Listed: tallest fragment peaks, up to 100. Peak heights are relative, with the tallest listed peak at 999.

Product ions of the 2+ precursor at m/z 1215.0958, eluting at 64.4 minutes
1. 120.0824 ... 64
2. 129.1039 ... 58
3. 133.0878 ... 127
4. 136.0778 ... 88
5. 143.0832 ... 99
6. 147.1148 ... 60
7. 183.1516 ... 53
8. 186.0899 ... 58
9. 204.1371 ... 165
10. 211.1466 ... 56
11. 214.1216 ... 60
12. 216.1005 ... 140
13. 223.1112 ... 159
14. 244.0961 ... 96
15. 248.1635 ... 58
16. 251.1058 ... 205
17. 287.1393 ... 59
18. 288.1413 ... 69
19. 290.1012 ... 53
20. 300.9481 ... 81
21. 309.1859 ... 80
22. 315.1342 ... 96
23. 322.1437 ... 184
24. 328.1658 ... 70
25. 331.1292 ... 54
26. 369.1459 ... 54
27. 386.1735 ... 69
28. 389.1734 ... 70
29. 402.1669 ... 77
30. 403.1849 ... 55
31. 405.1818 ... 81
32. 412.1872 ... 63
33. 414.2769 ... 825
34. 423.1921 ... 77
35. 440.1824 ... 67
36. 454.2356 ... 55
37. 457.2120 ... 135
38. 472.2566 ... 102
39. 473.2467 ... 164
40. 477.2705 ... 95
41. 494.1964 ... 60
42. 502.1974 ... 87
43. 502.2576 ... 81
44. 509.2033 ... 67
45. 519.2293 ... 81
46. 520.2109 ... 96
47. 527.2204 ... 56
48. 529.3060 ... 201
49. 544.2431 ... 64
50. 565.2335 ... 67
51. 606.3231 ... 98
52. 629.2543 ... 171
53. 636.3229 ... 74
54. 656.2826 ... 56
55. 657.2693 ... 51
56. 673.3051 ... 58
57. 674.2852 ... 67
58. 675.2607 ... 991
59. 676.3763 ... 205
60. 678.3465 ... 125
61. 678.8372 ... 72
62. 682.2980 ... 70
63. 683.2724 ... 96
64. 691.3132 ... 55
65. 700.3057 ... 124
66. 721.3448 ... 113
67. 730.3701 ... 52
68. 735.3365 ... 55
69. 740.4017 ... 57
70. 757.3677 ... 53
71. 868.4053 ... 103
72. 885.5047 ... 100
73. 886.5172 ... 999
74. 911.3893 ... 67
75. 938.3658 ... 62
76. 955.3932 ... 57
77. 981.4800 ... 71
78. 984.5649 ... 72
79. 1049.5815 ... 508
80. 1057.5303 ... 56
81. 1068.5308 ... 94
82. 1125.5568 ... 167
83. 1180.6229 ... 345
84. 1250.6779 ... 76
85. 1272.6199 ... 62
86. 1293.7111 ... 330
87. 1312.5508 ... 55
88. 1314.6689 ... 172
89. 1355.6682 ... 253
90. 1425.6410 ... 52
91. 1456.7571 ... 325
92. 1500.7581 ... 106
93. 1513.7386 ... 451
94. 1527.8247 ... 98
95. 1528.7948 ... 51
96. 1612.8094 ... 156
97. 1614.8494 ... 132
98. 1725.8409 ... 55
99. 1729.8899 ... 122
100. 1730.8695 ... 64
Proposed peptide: SYATNYDSAYLMYPIFDPIGK, 0.90
PTMs: none
Molecular formula: C114H161N23O34S
Calculated mass: 2428.1297 Da
Precursor error: +19.5 ppm
Matched intensity: 46%
Bonds covered: 15 of 20
Neutral mass: 2428.177 Da
Ion assignments: 886.52 is y8; 414.28 is y4; 1049.58 is y9; 1180.62 is y10; 1293.71 is y11; 676.38 is y6; 251.11 is b2; 529.31 is y5; 322.14 is b3; 204.14 is y2; 473.25 is PIFD internal; 223.11 is a2; 216.10 is TN internal; 1614.85 is y14; 700.31 is b6; 1729.89 is y15; 1527.82 is y13; 520.21 is b5-NH3; 683.27 is b6-NH3; 136.08 is immonium Y; 405.18 is b4-H2O; 519.23 is b5-H2O; 423.19 is b4; 682.30 is b6-H2O; 120.08 is immonium F; 147.11 is y1; 494.20 is TNYD internal; 287.14 is ATN internal; 129.10 is y1-H2O; 955.39 is b9-H2O; 211.15 is PI internal; 183.15 is PI-CO internal

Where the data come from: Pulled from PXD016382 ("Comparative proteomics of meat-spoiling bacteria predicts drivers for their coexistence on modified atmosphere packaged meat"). The digestion used trypsin. Acquisition: HCD on Q Exactive HF-X.